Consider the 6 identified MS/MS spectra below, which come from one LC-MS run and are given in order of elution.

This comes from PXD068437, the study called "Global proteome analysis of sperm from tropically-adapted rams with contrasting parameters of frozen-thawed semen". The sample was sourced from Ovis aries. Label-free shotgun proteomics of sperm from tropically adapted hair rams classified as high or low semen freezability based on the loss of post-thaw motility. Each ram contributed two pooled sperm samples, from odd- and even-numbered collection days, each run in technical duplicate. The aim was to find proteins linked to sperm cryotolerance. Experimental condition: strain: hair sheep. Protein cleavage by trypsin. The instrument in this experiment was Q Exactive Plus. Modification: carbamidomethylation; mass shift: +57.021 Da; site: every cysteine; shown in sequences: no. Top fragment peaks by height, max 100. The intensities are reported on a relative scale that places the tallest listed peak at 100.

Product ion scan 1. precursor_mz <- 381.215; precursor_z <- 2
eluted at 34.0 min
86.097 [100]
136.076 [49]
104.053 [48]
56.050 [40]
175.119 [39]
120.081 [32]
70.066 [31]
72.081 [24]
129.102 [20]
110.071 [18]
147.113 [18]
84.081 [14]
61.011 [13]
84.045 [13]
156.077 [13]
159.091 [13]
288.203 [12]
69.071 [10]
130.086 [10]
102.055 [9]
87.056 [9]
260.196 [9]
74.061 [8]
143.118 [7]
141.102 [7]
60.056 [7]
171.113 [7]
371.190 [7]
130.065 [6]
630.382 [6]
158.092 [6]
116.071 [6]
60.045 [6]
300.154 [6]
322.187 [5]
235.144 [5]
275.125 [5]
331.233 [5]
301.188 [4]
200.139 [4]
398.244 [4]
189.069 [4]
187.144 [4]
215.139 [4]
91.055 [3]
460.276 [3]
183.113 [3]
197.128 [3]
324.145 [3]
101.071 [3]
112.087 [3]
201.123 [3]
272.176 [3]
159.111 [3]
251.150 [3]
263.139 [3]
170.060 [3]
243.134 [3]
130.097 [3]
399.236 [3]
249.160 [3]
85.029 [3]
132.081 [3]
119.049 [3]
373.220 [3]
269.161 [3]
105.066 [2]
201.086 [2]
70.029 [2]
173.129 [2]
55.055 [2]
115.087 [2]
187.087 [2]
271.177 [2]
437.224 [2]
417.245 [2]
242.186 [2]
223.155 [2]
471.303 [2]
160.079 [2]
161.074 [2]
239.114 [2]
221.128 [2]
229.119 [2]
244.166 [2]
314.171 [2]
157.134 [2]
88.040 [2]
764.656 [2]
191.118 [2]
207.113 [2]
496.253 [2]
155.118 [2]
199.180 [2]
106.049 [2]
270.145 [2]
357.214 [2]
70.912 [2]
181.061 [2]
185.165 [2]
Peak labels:
- y1, 147.11
- y2, 260.20
- y3, 331.23
- y4, 460.28
- y6, 630.38
- b2, 189.07
- y1-H2O, 129.10
- y1-NH3, 130.09
- y2-H2O, 242.19
- a2, 161.07
- int GLE, 300.15
- int LEA, 314.17
- int GLEA, 371.19
- imm. E-H2O, 84.05
- imm. K-NH3, 84.08
- imm. L/I, 86.10
- imm. E, 102.06
- imm. M, 104.05
ID: MGLEALK
ID confidence: 90%
Competing matches: n/a
Matched intensity: 35%
Source protein: Chaperonin containing TCP1 subunit 5 (CCT5, A0AC11CBW8)
Organism: Ovis aries
Residues whose order the peaks leave open: none

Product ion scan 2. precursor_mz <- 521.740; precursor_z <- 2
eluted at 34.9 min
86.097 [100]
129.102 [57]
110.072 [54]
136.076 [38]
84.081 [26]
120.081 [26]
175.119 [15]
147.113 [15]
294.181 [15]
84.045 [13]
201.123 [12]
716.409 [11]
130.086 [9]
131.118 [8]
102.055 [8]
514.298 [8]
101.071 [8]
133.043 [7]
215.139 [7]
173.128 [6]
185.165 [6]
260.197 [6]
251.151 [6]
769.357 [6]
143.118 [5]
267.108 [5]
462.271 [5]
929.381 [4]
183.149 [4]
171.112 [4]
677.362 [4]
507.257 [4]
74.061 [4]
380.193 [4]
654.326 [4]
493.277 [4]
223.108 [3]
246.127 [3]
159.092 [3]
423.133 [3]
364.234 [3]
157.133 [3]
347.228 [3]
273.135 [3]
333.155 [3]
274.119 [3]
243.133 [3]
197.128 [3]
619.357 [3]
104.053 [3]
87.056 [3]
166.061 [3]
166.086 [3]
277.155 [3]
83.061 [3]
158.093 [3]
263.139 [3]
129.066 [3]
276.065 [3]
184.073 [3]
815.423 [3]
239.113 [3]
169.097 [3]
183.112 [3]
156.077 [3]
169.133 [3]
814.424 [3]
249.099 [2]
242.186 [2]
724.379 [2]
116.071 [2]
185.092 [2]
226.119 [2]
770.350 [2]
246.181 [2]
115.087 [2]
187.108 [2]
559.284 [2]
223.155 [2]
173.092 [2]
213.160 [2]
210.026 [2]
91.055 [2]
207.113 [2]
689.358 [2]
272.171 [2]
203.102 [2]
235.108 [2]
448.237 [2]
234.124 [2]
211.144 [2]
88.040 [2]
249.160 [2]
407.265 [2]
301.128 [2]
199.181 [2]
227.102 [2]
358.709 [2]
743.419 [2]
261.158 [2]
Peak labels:
- y1, 147.11
- y2, 260.20
- y3, 347.23
- y4, 507.26
- y5, 654.33
- y6, 769.36
- y7, 929.38
- b2, 274.12
- y1-H2O, 129.10
- y1-NH3, 130.09
- y2-H2O, 242.19
- a2, 246.13
- int CDF, 423.13
- imm. K-NH3, 84.08
- imm. L/I, 86.10
- imm. D, 88.04
- imm. F, 120.08
- imm. C(cam), 133.04
ID: LCDFCSLK
ID confidence: 95%
Competing matches: n/a
Matched intensity: 41%
Residues whose order the peaks leave open: none

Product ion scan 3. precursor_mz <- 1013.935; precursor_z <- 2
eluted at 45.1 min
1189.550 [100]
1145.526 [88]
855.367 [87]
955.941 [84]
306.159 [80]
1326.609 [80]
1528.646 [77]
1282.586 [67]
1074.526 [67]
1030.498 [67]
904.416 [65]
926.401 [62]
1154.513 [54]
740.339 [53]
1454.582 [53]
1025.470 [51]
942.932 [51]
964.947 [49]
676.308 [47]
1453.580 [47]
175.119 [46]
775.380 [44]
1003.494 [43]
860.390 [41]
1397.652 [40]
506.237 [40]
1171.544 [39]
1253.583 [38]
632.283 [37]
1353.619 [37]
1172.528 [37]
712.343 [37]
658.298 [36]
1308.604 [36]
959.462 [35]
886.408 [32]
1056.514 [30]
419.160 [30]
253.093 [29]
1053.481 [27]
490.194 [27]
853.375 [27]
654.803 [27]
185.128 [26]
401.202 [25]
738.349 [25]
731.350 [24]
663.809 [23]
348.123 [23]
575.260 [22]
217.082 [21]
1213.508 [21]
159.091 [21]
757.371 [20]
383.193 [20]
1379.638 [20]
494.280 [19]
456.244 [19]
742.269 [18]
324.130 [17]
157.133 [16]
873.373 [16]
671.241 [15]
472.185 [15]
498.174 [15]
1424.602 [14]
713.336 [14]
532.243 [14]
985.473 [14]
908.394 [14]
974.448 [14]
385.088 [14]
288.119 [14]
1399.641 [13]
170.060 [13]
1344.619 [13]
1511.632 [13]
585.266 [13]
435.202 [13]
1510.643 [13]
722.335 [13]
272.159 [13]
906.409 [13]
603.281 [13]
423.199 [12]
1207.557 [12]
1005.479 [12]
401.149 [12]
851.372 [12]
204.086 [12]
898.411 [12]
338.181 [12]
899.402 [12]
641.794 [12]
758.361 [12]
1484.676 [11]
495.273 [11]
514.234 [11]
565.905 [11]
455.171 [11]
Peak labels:
- y1, 175.12
- y2, 306.16
- y3, 435.20
- y4, 506.24
- b2, 185.13
- b3, 272.16
- b4, 401.20
- b5, 532.24
- b6, 603.28
- b7, 740.34
- b8, 855.37
- b9, 926.40
- b10, 1025.47
- b11, 1154.51
- b12, 1253.58
- y5-H3PO4, 575.26
- y6-H3PO4, 676.31
- y7-H3PO4, 775.38
- y8-H3PO4, 904.42
- y9-H3PO4, 1003.49
- y10-H3PO4, 1074.53
- y11-H3PO4, 1189.55
- y12-H3PO4, 1326.61
- y12-H3PO4^2, 663.81
- y13-H3PO4, 1397.65
- b4-H2O, 383.19
- b5-H2O, 514.23
- b6-H2O, 585.27
- b7-H2O, 722.34
- b9-H2O, 908.39
- a2, 157.13
- a7, 712.34
- a9, 898.41
- p-H3PO4^2, 964.95
- int SE, 217.08
- int HD, 253.09
- int ASE, 288.12
- int AHD, 324.13
- int SEM, 348.12
- int ASEM, 419.16
- int HDAV, 423.20
- int MAHD, 455.17
ID: IASEMAHDAVEVTS[+79.9663]AEMR
ID confidence: 98%
Competing matches: n/a
Matched intensity: 49%
Source protein: Uncharacterized protein (JEQ12_019975, A0A6P3TAY9)
Organism: Ovis aries
Residues whose order the peaks leave open: I1-A2, T13-S14

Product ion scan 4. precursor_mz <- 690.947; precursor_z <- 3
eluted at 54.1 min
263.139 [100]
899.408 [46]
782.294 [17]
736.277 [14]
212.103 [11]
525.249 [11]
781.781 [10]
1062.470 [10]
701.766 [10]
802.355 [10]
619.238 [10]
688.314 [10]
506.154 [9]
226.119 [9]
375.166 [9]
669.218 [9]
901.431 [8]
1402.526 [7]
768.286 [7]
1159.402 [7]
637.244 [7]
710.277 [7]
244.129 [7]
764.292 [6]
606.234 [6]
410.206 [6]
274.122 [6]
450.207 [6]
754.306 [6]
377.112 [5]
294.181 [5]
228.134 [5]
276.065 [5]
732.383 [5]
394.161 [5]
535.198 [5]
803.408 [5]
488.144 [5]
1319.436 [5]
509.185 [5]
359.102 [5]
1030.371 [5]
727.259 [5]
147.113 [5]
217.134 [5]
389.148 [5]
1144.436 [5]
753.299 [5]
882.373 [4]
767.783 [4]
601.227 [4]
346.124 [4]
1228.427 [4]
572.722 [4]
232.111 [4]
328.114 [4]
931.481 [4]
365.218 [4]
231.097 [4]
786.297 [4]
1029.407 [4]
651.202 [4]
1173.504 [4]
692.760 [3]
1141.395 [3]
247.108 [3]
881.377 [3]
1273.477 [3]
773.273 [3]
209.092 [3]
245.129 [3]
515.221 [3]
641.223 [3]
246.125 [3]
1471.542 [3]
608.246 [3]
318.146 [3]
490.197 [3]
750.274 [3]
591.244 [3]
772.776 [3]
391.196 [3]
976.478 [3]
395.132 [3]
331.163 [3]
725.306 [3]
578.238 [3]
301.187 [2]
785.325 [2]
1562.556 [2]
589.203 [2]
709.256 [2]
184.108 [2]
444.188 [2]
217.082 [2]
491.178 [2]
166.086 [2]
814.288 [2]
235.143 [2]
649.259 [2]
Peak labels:
- y1, 166.09
- y2, 263.14
- y3, 410.21
- b2, 244.13
- b3, 331.16
- b5^2, 274.12
- b9, 1029.41
- b10, 1144.44
- b10^2, 572.72
- b11, 1273.48
- b11^2, 637.24
- b12, 1402.53
- b12^2, 701.77
- b13, 1562.56
- b13^2, 781.78
- y2-H2O, 245.13
- b2-H2O, 226.12
- b12-H2O^2, 692.76
- b13-H2O^2, 772.78
- b13-NH3^2, 773.27
- int SEE-H2O, 328.11
- int SEE, 346.12
- int ECV, 389.15
ID: DKSSEESHEDEECVFPF
ID confidence: 99%
Competing matches: n/a
Matched intensity: 33%
Source protein: Binder of sperm 1 (rsvp14, B7VBV2)
Organism: Ovis aries
Residues whose order the peaks leave open: D1-K2, S4-E5, E6-E9

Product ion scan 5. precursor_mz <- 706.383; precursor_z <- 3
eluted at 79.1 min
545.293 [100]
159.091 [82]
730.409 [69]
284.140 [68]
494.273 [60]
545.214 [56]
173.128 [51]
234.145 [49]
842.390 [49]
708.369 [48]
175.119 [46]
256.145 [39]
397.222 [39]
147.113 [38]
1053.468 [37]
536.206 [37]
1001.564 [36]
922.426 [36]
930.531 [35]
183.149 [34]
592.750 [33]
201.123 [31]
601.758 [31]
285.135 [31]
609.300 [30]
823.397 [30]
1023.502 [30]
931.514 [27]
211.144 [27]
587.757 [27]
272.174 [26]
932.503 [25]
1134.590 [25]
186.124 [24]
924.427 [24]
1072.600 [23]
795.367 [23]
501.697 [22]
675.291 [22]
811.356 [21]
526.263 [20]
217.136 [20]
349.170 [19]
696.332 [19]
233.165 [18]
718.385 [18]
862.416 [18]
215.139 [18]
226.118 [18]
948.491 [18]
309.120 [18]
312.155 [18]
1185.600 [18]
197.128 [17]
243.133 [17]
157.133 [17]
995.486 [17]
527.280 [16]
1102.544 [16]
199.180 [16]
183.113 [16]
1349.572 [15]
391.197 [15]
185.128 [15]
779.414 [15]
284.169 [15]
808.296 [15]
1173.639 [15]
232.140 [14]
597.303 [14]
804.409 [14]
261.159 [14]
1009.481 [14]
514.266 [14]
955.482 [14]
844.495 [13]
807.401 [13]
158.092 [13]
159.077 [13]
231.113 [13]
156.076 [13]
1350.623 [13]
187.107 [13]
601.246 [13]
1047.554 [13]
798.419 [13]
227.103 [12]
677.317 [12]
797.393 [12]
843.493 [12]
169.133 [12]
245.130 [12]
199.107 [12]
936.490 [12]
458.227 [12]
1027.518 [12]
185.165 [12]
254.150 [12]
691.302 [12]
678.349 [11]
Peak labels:
- y1, 147.11
- y2, 234.15
- y3, 349.17
- y5, 545.29
- y7, 730.41
- y8, 843.49
- y9, 930.53
- y10, 1001.56
- y11, 1072.60
- y12, 1173.64
- y16^2, 804.41
- b2, 211.14
- b3, 397.22
- y5-H2O, 527.28
- b7-H2O, 779.41
- b9-H2O, 1027.52
- a2, 183.15
- int PVD, 312.16
- int FTAA, 391.20
- int PWLE, 526.26
- int PWLEA, 597.30
- imm. W, 159.09
ID: LPWLEASFTAASLGKPVDSK
ID confidence: 99%
Competing matches: n/a
Matched intensity: 29%
Residues whose order the peaks leave open: L1-P2, E5-F8, G14-K15, P16-V17

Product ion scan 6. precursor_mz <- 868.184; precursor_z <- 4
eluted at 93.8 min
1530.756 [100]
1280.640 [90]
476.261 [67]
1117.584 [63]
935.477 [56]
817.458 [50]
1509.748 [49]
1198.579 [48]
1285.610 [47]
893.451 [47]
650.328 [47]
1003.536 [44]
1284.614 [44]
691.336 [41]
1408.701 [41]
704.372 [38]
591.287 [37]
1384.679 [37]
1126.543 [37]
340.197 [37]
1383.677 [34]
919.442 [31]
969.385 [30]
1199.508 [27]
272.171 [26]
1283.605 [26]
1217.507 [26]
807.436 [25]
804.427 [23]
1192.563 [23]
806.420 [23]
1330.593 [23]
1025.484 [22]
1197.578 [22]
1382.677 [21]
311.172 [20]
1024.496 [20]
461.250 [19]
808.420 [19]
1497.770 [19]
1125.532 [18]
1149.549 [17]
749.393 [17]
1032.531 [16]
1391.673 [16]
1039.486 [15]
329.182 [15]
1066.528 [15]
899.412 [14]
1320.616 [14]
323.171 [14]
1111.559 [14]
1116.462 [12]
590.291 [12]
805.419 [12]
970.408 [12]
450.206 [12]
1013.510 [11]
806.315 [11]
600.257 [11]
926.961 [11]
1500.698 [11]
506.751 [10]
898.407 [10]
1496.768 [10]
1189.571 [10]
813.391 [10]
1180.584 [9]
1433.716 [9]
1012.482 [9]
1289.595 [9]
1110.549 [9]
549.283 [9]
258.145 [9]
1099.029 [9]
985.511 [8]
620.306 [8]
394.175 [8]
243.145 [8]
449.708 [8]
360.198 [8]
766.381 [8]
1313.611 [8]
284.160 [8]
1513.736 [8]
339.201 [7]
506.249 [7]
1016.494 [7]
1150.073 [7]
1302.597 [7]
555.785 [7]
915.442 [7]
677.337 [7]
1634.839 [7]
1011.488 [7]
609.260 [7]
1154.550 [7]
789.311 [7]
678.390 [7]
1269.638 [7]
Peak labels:
- y3, 360.20
- y4, 461.25
- y5, 590.29
- y6, 691.34
- y7, 804.43
- y8, 919.44
- y9, 1032.53
- y10, 1192.56
- y11, 1320.62
- y12, 1433.72
- y13, 1530.76
- y16^2, 935.48
- y18^2, 1013.51
- b8, 969.39
- b9, 1116.46
- b10, 1217.51
- b10^2, 609.26
- b11, 1330.59
- b13, 1500.70
- y11-H2O, 1302.60
- y13-NH3, 1513.74
- y16-NH3^2, 926.96
- b7-NH3, 789.31
- b10-H2O, 1199.51
- b10-H2O^2, 600.26
- b19-NH3^2, 1066.53
- int VPN, 311.17
- int PLQ, 339.20
- int PNK, 340.20
- int PNKPLQ, 678.39
ID: KDDFDNAYFTLLGVPNKPLQCLDITETGQR selected as M+1
ID confidence: 99%
Competing matches: n/a
Matched intensity: 30%
Source protein: Testis, prostate and placenta-expressed protein (JEQ12_005021, A0A836CVI7)
Organism: Ovis aries
Residues whose order the peaks leave open: K1-Y8, P15-K17, G28-R30